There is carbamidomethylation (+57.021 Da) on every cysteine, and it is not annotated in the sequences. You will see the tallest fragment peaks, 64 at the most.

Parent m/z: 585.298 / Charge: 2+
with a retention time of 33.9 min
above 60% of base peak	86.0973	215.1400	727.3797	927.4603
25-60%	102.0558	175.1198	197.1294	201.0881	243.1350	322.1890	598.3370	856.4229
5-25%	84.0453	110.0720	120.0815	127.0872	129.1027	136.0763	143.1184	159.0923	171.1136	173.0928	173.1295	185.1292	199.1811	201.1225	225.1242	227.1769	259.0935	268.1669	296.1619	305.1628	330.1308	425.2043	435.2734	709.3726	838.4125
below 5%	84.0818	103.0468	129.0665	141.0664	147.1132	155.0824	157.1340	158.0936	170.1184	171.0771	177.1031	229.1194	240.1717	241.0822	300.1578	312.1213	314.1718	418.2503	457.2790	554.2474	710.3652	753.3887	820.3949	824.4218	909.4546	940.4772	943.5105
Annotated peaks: 215.1400 a2; 927.4603 y7; 86.0973 imm. L/I; 727.3797 y5; 598.3370 y4; 856.4229 y6; 201.0881 AE internal; 175.1198 y1; 102.0558 a1; 322.1890 y2; 243.1350 b2; 435.2734 y3; 120.0815 imm. F; 838.4125 y6-H2O; 84.0453 imm. E-H2O; 136.0763 imm. Y; 173.0928 AE-CO internal; 296.1619 b3-H2O; 225.1242 b2-H2O; 330.1308 AEE internal; 259.0935 EE internal; 709.3726 y5-H2O; 305.1628 y2-NH3; 425.2043 b4-H2O; 185.1292 LA internal; 157.1340 LA-CO internal; 314.1718 b3; 909.4546 y7-H2O; 158.0936 y1-NH3; 418.2503 y3-NH3; 241.0822 EE-H2O internal; 554.2474 b5-H2O; 312.1213 AEE-H2O internal
Rank 1: ELAEEYLFR
Probability correct: 0.99
Modifications: none
Calculated mass: 1168.5764 Da
Explained intensity: 81%
Observed mass: 1168.581 Da

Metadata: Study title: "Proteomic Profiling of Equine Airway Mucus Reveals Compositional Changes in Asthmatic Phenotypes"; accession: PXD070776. The specimen is from Equus caballus. The sample: material: airway mucus from bronchoalveolar lavage fluid; extract: Alcian Blue precipitated mucus pellet, FASP tryptic digest. Proteins were digested with trypsin. MS/MS on Q Exactive HF, fragmentation by HCD.